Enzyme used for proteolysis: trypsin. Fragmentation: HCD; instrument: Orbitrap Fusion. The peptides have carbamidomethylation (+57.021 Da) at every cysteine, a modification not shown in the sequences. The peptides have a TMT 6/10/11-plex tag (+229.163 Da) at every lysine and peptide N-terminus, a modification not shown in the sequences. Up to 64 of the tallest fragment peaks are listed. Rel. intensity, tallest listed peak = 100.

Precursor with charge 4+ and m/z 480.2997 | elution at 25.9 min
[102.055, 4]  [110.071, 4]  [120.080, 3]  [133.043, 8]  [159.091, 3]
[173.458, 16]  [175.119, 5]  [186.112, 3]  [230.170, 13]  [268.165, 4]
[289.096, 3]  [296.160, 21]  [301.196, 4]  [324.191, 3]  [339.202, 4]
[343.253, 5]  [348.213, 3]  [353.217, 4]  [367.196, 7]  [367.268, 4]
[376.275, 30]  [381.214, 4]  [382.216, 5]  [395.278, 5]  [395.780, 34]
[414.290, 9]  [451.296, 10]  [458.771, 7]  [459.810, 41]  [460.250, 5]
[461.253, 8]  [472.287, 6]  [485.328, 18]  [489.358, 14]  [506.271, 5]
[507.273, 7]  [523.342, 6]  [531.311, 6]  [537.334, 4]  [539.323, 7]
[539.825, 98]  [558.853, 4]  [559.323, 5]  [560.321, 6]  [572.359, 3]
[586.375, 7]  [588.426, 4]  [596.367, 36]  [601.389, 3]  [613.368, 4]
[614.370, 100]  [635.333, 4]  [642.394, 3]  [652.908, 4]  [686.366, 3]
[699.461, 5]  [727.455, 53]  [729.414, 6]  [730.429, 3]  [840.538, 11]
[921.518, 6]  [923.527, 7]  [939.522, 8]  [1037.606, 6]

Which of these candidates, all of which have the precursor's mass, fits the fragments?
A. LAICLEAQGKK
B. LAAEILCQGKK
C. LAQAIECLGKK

Candidate B. Count the b and y ions that match: 6 for A, 13 for B and 5 for C.

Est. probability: 99%
Peaks accounted for: 376.28 y1, 367.27 y2++, 395.78 y3++, 459.81 y4++, 539.83 y5++, 596.37 y6++, 652.91 y7++, 343.25 b1, 414.29 b2, 485.33 b3, 614.37 b4, 727.46 b5, 840.54 b6, 451.30 y4-NH3++, 531.31 y5-NH3++, 586.38 a4, 699.46 a5, 289.10 int(CQ), 102.06 Imm-E, 133.04 Imm-C(cam), 230.17 tag ion